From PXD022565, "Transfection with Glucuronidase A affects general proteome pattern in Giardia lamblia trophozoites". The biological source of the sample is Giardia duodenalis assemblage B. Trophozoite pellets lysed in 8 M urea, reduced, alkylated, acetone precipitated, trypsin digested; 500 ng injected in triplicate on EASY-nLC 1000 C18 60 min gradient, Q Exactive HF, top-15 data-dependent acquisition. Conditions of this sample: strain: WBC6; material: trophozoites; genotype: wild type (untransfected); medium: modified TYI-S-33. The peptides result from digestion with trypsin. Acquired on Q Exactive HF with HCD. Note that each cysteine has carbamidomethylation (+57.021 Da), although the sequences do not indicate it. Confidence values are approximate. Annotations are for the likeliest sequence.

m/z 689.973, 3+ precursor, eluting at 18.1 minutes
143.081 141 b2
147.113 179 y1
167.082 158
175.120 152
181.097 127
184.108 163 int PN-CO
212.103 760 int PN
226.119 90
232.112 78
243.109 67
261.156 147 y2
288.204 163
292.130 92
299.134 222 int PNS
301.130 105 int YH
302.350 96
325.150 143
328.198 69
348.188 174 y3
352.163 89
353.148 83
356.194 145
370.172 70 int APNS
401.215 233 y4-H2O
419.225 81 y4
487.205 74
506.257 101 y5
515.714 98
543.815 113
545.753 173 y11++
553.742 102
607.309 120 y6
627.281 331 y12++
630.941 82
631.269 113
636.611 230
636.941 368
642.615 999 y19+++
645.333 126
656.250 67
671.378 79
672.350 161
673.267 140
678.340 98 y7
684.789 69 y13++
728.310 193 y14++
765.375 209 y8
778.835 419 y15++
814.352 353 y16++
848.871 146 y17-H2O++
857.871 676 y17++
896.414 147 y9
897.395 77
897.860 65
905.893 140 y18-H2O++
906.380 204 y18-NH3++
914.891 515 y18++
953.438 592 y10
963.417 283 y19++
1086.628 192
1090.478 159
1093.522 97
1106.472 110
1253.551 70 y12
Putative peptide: AAPNSATSDYHGMSATSASNK
Confidence in the match: almost certain
Other candidates: none
Formula: C83H130N26O34S; Neutral mass: 2066.897 Da